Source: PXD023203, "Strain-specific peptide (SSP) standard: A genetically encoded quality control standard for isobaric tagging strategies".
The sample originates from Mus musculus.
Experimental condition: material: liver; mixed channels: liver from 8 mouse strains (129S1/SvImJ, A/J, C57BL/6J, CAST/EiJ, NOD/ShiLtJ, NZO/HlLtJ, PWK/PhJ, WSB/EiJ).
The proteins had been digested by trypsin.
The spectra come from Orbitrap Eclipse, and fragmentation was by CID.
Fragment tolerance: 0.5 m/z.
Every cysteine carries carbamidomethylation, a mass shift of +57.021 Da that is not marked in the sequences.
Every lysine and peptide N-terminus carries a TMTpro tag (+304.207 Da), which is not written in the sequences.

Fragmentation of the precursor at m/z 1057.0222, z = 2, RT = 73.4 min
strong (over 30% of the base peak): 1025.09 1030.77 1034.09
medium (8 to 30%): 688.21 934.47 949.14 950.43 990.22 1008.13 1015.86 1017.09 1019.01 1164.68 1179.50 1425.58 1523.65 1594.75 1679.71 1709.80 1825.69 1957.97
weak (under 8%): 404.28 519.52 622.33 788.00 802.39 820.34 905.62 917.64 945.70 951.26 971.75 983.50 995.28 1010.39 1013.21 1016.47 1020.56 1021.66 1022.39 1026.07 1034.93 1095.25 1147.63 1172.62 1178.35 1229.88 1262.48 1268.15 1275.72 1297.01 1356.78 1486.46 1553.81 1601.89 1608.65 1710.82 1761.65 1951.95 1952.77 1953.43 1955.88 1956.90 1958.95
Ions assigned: {"b1": 404.28, "y5": 622.33, "b5-18": 802.39, "b5": 820.34, "y8": 934.47, "y10-17": 1147.63, "y10": 1164.68, "b8": 1179.50, "y13": 1523.65, "y14": 1594.75, "y15": 1709.80, "y15 13C": 1710.82}
Top candidate: VDATEES[Formyl]DLAQQYGVR, probability 40%
Neutral mass: 2112.030 Da